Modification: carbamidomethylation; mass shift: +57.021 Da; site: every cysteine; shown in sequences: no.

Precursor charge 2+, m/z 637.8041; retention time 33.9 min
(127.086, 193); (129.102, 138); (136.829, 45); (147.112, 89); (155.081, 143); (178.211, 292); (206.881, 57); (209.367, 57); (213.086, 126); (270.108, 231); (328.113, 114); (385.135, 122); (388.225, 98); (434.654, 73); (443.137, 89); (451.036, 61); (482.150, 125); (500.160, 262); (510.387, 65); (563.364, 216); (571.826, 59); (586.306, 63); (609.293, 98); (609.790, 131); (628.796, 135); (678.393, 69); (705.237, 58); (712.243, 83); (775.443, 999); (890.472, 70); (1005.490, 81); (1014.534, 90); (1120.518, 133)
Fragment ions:
127.086,a2
129.102,y1-H2O
147.112,y1
155.081,b2
213.086,internal PD
270.108,b3
328.113,internal PDD
385.135,b4
388.225,y6++
443.137,internal PDDD
482.150,b5-H2O
500.160,b5
563.364,y4
609.293,y10++
609.790,y10++ 13C
628.796,prec-H2O++
678.393,y5
712.243,b7
775.443,y6
890.472,y7
1005.490,y8
1120.518,y9
Proposed peptides:
  GPDDDPDFLRK 0.99
Theoretical neutral mass: 1273.5939 Da; Mass error: -0.2 ppm; Bonds covered: 8 of 10; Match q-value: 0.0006; From protein: Uncharacterized protein (MSMEG_0976, A0QR40); Residues: 34-44; Organism: Mycolicibacterium smegmatis; Neutral mass: 1273.594 Da; Order not fixed by the main ion series: F8-R10

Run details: Source species: Mycolicibacterium smegmatis. Sample details: material: cells; genotype: wild type (untagged); time: stationary phase (24 h); medium: Middlebrook 7H9 with 0.2% glycerol and 0.05% Tween 80; extract: anti-FLAG immunoprecipitation eluate. Cleaved with trypsin. The instrument was Orbitrap Fusion Lumos, and the fragmentation method was HCD.